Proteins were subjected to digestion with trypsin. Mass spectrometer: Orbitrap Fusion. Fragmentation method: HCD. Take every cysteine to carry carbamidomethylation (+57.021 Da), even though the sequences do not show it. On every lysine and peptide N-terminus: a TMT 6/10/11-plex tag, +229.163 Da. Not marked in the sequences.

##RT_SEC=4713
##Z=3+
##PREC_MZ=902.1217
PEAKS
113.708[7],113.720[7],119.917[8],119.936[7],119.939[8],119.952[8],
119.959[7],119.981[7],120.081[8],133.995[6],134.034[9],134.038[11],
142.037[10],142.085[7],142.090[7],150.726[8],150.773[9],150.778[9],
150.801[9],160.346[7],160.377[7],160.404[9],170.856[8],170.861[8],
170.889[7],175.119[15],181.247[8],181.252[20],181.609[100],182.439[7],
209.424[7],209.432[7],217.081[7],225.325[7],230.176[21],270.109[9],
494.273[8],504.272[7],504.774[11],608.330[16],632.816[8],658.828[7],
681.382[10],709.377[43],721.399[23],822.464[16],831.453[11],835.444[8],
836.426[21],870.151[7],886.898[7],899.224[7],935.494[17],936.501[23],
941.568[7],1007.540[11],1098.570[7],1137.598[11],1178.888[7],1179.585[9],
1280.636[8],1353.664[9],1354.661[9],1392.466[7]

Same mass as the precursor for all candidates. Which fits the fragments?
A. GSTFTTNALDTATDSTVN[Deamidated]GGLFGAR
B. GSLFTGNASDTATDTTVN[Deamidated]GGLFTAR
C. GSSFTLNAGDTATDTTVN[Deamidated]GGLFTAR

C
How many b and y ions match? 1 for A, 9 for B and 14 for C.

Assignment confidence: very high, 98%
Fragment annotation: 175.12 = y1 +R | 494.27 = y4 +FTA | 721.40 = y7 +GGL | 836.43 = y8 +N[Deamidated] | 935.49 = y9 +V | 1137.60 = y11 +TT | 1353.66 = y13 +TD | 608.33 = b4 | 709.38 = b5 +T | 822.46 = b6 +L | 936.50 = b7 +N | 1007.54 = b8 +A | 1179.59 = b10 +GD | 1280.64 = b11 +T | 681.38 = a5 | 120.08 = imm F | 1354.66 = y13 13C